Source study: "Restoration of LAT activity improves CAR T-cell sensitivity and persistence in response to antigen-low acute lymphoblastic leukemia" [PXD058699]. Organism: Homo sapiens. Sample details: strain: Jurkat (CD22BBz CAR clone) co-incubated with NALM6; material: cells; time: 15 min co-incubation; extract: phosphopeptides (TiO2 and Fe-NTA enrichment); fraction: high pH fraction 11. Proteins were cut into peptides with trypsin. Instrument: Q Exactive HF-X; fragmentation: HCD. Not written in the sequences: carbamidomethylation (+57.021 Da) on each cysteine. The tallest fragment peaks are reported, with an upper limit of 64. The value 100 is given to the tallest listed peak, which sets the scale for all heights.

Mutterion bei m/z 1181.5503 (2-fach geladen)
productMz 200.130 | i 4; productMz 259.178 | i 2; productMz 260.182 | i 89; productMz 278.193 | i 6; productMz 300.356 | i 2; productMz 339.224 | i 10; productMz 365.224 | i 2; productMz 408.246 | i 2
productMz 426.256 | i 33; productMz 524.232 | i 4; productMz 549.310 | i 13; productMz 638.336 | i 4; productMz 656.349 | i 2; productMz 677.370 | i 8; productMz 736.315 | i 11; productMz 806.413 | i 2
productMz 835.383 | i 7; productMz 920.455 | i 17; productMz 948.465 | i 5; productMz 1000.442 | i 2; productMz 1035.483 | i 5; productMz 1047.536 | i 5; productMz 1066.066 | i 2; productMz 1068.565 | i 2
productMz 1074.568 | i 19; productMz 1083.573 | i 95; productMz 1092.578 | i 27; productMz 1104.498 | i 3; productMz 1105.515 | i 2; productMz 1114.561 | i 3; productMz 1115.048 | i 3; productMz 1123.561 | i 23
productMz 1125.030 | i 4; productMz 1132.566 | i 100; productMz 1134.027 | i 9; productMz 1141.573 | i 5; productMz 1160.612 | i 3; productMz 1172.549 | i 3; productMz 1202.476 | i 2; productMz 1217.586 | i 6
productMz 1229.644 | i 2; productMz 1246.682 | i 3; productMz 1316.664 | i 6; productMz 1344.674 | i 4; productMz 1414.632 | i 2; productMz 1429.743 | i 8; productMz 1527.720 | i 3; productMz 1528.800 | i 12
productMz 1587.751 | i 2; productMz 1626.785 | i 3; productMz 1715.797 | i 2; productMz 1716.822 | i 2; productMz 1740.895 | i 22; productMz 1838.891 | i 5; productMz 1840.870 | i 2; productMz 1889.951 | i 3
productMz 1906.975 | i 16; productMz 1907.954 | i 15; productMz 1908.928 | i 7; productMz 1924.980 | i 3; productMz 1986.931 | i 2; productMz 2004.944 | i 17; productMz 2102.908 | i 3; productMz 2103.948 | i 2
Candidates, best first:
- R(+6)PPS(ph)PDVIVLS(ph)DNEQPSSPR(+6) (highly likely, 95%)
Modified residues: a heavy SILAC label on R1, phosphorylation on S4, phosphorylation on S11 and a heavy SILAC label on R20 | Chemical formula: C81[13C]12H154N28O39P2 | Theoretical neutral mass: 2361.0806 Da | Explained intensity: 62% | Bonds covered: 14 of 19 | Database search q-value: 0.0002 | From protein: Transcriptional repressor p66-alpha (GATAD2A, Q86YP4) | Position in protein: 97-116 | Measured neutral mass: 2361.086 Da | Order not shown by the fragments: R1-P2, P3-S4, P5-D6, P16-S17, P19-R20
Peak annotations: 260.182 b2+; 278.193 y2+; 339.224 b3-H2O+; 365.224 y3+; 426.256 b4-H3PO4+; 524.232 b4+; 549.310 y5+; 638.336 b6-H3PO4+; 677.370 y6+; 736.315 b6+; 806.413 y7+; 835.383 b7+; 920.455 y8+; 948.465 b8+; 1035.483 y9+; 1047.536 b9+; 1104.498 y10-H3PO4+; 1132.566 parent-H3PO4++; 1160.612 b10+; 1172.549 parent-H2O++; 1202.476 y10+; 1217.586 y11-H3PO4+; 1229.644 b11-H3PO4+; 1316.664 y12-H3PO4+; 1344.674 b12-H3PO4+; 1414.632 y12+; 1429.743 y13-H3PO4+; 1527.720 y13+; 1528.800 y14-H3PO4+; 1587.751 b14-H3PO4+; 1626.785 y14+; 1740.895 y16-H3PO4+; 1986.931 b18-H3PO4+; 2004.944 y18-H3PO4+; 2102.908 y18+